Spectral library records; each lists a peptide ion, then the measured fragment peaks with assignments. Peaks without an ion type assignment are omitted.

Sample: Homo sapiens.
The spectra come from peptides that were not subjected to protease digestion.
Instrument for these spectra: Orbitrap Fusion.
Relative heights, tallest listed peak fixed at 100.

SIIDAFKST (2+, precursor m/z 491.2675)
781.409 [100] y7
173.129 [72] a2
86.097 [37] L/I immonium
668.325 [36] y6
201.124 [32] b2
553.299 [11] y5
229.119 [10] int(ID)
120.081 [10] F immonium
300.156 [10] int(IDA)
276.171 [8] int(FK)
335.193 [7] y3
84.080 [6] K-NH3 immonium
314.208 [6] b3
862.467 [5] b8
207.098 [3] y2
120.065 [3] y1
429.236 [3] b4
775.436 [3] b7
Estimated probability: 0.99

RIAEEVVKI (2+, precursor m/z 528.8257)
1056.655 [100] parent
797.458 [13] b7
599.320 [10] b5
769.463 [7] a7
698.389 [7] b6
84.081 [5] K-NH3 immonium
670.395 [3] a6
86.097 [3] L/I immonium
571.326 [2] a5
260.199 [2] y2
470.276 [1] b4
582.293 [1] b5-NH3
Estimated probability: 0.99

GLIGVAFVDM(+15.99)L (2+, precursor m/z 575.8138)
711.340 [100] y6
86.096 [69] L/I immonium
440.287 [46] b5
640.304 [36] y5
867.435 [34] y8
341.218 [30] b4
511.327 [24] b6
120.081 [23] F immonium
143.118 [23] a2
171.113 [21] b2
215.139 [21] y2-CH4SO
394.163 [18] y3
Estimated probability: 0.99

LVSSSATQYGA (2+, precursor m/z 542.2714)
136.077 [100] Y immonium
994.492 [76] b10
937.471 [72] b9
147.077 [66] y2
774.406 [62] b8
1083.548 [60] parent
185.166 [55] a2
310.142 [47] y3
86.097 [44] L/I immonium
539.251 [35] y5
213.161 [31] b2
756.395 [30] b8-H2O
545.298 [29] b6
90.056 [26] y1
871.385 [24] y9
919.460 [21] b9-H2O
221.094 [20] int(YG)
101.071 [15] Q immonium
527.288 [14] b6-H2O
438.202 [12] y4
646.345 [12] b7
628.338 [9] b7-H2O
230.116 [9] int(TQ)
697.321 [8] y7
300.194 [7] b3
129.067 [7] y2-H2O
84.045 [7] Q-NH3 immonium
853.375 [6] y9-H2O
784.349 [5] y8
Estimated probability: 0.99